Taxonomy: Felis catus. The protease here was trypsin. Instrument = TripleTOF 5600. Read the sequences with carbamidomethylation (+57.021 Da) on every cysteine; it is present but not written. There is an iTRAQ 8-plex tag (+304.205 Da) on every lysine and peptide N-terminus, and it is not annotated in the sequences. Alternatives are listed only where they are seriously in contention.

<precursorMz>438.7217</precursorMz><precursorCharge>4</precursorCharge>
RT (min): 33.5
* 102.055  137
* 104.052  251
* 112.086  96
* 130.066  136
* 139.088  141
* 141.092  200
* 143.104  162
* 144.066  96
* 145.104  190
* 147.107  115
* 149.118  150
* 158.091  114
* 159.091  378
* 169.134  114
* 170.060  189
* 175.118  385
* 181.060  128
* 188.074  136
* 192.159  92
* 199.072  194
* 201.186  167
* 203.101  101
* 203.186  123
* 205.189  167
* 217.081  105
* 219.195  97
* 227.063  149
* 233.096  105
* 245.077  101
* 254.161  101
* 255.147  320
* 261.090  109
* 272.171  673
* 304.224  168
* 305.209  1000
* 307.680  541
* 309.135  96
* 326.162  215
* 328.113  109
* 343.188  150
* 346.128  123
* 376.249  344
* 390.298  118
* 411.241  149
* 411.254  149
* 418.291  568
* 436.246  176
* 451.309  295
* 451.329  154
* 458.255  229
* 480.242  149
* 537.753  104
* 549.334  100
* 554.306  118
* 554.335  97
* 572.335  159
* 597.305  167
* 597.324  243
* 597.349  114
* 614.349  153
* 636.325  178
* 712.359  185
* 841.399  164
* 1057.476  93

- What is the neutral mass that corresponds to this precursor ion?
  1750.858 Da, from (m/z − 1.00728) × 4.

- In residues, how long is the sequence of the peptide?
  Number of residues: 11.

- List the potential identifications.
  {"LMEDTEDWRPR": "very high, 99%"}

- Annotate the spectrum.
  175.12 y1 +R; 272.17 y2 +P; 614.35 y4 +WR; 307.68 y4 2+; 480.24 y7 2+ +TED; 537.75 y8 2+ +D; 418.29 b1 +L; 549.33 b2 +M; 158.09 y1-NH3; 254.16 y2-H2O; 255.15 y2-NH3; 411.24 y3-NH3; 597.32 y4-NH3; 712.36 y5-NH3; 841.40 y6-NH3; 1057.48 y8-NH3; 390.30 a1; 102.06 imm E; 104.05 imm M; 112.09 imm R-NH3; 159.09 imm W

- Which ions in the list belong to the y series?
  y1, y2, y4, y7 and y8.